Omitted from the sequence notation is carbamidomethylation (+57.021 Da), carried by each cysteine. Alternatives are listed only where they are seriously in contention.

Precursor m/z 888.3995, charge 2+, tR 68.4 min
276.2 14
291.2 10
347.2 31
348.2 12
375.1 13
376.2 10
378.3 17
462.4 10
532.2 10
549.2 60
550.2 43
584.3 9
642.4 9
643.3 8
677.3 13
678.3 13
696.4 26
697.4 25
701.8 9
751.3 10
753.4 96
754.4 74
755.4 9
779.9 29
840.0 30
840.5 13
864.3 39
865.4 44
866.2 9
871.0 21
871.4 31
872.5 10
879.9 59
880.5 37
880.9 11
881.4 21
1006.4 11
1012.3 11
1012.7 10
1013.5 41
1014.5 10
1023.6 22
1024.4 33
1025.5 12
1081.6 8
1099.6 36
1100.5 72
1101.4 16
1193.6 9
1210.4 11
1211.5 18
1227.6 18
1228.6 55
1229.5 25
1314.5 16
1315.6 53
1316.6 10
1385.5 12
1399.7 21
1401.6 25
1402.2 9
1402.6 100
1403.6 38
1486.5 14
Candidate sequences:
1. FAGVSSQSMQGFGNSGSK 0.99
Mods: none
Theoretical neutral mass: 1774.7944 Da
Mass error: -5.6 ppm
Bonds covered: 9 of 17
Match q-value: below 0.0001
From protein: ENTH domain-containing protein (AB1Y20_006029, A0AB34J237)
Residues: 206-223
Species: Prymnesium parvum
Observed mass: 1774.784 Da
Labelled peaks: y3 = 291.2; y4 = 378.3; y7 = 696.4; y8 = 753.4; y10 = 1012.3; y11 = 1099.6; y13 = 1314.5; y14 = 1401.6; b3 = 276.2; b4 = 375.1; b5 = 462.4; b7 = 677.3; b10 = 1023.6; y11-H2O = 1081.6; b10-NH3 = 1006.4; a4 = 347.2; y6-NH3 or b6-NH3 = 532.2; y6 or b6 = 549.2; y12 or b12 = 1227.6

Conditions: Species sampled: Prymnesium parvum. Sample conditions: strain: 12B1; material: lyophilized cell pellet; extract: tryptic peptides (urea/SDS lysate). The protease here was trypsin. Precursors were fragmented using CID; instrument: Orbitrap Fusion. MS2 resolution: low (0.5 m/z tolerance).